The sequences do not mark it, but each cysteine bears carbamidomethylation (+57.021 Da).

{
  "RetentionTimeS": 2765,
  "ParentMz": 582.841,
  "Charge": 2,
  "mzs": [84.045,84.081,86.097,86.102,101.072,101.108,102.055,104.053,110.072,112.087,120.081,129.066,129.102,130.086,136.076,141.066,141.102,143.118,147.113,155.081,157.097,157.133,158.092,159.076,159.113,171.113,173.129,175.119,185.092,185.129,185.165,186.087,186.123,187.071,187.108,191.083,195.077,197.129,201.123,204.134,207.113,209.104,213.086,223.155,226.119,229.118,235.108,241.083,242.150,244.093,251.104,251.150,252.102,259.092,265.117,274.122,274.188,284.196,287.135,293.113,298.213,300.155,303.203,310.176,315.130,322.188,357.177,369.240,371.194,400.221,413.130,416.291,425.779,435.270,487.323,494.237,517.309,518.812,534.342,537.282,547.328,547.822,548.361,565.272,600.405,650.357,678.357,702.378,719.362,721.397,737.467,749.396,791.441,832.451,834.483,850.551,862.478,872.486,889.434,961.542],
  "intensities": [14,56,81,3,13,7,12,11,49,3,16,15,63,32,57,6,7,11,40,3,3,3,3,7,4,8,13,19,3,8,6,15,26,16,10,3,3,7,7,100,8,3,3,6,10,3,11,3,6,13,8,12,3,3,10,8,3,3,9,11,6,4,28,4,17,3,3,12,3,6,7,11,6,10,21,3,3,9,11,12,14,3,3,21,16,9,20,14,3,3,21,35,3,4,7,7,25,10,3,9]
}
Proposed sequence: AGGELHIALVGK
How sure: 99%
Chemical formula: C52H89N15O15; Matched intensity: 71%; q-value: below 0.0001; Taxon: Myxococcus xanthus
Identified fragments: imm. E-18 at 84.045, imm. K-17 at 84.081, imm. L/I at 86.097, a2 at 101.072, imm. K at 101.108, imm. E at 102.055, imm. H at 110.072, b2 at 129.066, y1-18 at 129.102, y1-17 at 130.086, y1 at 147.113, int VG at 157.097, int IA-28 at 157.133, a3 at 158.092, int GE-28 at 159.076, int IA at 185.129, b3 at 186.087, y2-18 at 186.123, int GE at 187.071, y2-17 at 187.108, y2 at 204.134, int LH-28 at 223.155, int GGE at 244.093, int LH at 251.150, int ALV at 284.196, a4 at 287.135, int IAL at 298.213, int GEL at 300.155, y3 at 303.203, b4 at 315.130, int HIA at 322.188, int GGEL at 357.177, y7(2+) at 369.240, y4 at 416.291, y8(2+) at 425.779, int LHIA at 435.270, y5 at 487.323, y10(2+) at 518.812, a6 at 537.282, b6 at 565.272, y6 at 600.405, b7 at 678.357, a8 at 721.397, y7 at 737.467, b8 at 749.396, a9 at 834.483, y8 at 850.551, b9 at 862.478, b10 at 961.542

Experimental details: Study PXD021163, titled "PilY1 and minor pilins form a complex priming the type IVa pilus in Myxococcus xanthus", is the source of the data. The sample material stems from Myxococcus xanthus DK 1622. Experimental condition: strain: DK1622 derivative. Digestion was done with trypsin. The data come from Q Exactive.